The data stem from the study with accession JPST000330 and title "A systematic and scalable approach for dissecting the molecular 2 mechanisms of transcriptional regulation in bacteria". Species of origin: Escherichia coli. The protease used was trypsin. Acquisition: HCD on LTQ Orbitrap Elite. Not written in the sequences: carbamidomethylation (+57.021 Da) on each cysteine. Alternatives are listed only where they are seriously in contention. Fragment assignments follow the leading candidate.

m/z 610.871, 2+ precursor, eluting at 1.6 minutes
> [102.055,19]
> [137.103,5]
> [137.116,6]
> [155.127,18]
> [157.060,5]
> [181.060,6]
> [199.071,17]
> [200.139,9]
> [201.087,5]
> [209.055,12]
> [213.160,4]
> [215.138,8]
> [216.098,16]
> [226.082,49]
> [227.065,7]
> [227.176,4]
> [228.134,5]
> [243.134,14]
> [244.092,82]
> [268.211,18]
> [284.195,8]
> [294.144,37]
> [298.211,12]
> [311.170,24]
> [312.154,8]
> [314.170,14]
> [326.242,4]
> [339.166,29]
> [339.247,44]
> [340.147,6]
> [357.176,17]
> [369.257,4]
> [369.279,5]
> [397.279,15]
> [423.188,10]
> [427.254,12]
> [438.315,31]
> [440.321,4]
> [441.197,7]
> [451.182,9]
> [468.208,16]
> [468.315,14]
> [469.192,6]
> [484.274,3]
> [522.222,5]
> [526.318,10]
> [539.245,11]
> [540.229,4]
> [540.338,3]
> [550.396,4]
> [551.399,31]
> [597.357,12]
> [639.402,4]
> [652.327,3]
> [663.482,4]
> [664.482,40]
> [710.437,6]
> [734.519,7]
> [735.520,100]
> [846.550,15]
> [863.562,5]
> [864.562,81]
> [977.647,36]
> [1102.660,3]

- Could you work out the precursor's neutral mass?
  M = (m/z − 1.00728) × 2 = 1219.727 Da.

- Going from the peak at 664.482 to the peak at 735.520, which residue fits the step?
  Between the peaks lies a gap of 71.038, matching alanine (A), for which the residue mass is 71.037.

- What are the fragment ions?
  155.127 y1; 268.211 y2; 339.247 y3; 438.315 y4; 551.399 y5; 664.482 y6; 735.520 y7; 864.562 y8; 977.647 y9; 244.092 b2; 357.176 b3; 137.116 y1-18; 846.550 y8-18; 226.082 b2-18; 227.065 b2-17; 339.166 b3-18; 340.147 b3-17; 468.208 b4-18; 469.192 b4-17; 539.245 b5-18; 540.229 b5-17; 652.327 b6-18; 102.055 a1; 216.098 a2; 200.139 internal NL-28; 201.087 internal EA; 213.160 internal LV; 215.138 internal LE-28; 227.176 internal LL; 228.134 internal NL; 243.134 internal LE; 284.195 internal LVA; 298.211 internal ALL; 314.170 internal LEA; 326.242 internal LLV; 397.279 internal ALLV; 427.254 internal LEAL

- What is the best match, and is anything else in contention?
  ENLEALLVALK[Label:13C(6)15N(2)] [0.99]